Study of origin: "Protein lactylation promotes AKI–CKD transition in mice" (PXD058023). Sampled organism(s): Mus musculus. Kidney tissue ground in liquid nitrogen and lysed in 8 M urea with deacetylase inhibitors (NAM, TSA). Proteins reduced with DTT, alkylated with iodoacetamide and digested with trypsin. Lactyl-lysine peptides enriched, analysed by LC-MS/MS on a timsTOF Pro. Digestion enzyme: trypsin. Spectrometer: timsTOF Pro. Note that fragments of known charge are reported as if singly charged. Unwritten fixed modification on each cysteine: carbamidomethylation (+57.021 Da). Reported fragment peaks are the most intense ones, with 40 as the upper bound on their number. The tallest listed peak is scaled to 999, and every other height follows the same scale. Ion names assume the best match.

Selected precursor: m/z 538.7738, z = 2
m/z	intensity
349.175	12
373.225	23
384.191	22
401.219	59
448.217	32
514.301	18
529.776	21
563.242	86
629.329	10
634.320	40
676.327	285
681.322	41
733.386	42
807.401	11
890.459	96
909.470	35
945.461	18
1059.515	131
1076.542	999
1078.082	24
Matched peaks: {"y4": 448.217, "y5": 563.242, "y6": 676.327, "y7": 890.459, "b2": 401.219, "b3": 514.301, "b4": 629.329, "b2-NH3": 384.191, "a2": 373.225, "p": 1076.542}
Best match: WK[hydroxyisobutyryl]IDGSER
Conf.: 90%
Alternatives: none
Elemental formula: C47H73N13O16
Theoretical neutral mass: 1075.5298 Da
Explained intensity: 81%
Bonds covered: 4 of 7
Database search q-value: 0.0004
Residues whose order the peaks leave open: G5-R8